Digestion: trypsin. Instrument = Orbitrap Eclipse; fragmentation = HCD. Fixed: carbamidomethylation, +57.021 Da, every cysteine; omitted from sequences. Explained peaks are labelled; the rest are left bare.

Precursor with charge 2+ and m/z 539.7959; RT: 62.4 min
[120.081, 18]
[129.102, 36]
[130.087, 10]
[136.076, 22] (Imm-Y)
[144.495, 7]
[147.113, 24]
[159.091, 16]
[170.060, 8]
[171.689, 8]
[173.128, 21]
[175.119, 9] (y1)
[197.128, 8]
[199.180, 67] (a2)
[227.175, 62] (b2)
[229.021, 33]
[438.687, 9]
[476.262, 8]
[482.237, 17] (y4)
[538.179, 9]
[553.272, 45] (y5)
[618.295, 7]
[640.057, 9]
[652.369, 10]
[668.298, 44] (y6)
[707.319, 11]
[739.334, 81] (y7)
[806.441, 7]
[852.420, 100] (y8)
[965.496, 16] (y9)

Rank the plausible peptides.
LLLADAYSGR, probability 99%